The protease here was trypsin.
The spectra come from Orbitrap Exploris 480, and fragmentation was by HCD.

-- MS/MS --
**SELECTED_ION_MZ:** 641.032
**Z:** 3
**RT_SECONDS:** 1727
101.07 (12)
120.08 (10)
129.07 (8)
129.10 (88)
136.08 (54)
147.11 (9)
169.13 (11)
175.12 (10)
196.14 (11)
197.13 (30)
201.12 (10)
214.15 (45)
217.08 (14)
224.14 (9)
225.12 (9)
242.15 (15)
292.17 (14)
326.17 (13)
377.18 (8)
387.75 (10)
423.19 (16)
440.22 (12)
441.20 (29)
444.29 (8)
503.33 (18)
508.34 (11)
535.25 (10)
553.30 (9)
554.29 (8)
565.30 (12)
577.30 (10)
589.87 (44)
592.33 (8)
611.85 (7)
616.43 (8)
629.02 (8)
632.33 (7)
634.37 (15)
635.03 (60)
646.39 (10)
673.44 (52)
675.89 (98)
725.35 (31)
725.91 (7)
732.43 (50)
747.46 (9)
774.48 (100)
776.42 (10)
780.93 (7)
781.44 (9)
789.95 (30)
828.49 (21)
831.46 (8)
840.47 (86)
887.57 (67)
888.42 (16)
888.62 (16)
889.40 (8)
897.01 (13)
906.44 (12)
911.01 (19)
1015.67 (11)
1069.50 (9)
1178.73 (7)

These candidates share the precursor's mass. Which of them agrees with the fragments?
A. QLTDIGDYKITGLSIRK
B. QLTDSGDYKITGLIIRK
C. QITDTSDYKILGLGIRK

QLTDIGDYKITGLSIRK (A). Looking at matched b and y ions, we get 17 for A, 6 for B and 6 for C.

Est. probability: 0.99
Assigned peaks: 101.07: a1 | 129.10: y1-H2O | 136.08: Y immonium | 147.11: y1 | 201.12: internal-LS | 214.15: a2 | 217.08: internal-TD | 224.14: b2-H2O | 225.12: b2-NH3 | 242.15: b2 | 292.17: internal-YK | 326.17: b3-NH3 | 387.75: y7++ | 440.22: b4-H2O | 441.20: b4-NH3 | 444.29: y8++ | 503.33: y4 | 508.34: y9++ | 553.30: b5-H2O | 554.29: b5-NH3 | 565.30: b10-H2O++ | 589.87: y10++ | 635.03: parent-H2O+++ | 673.44: y6 | 675.89: y12++ | 725.35: b7-H2O | 732.43: y13++ | 774.48: y7 | 781.44: y14-NH3++ | 789.95: y14++ | 831.46: y15-H2O++ | 840.47: y15++ | 887.57: y8 | 888.42: b8-H2O | 889.40: b8-NH3 | 897.01: y16++ | 1015.67: y9 | 1178.73: y10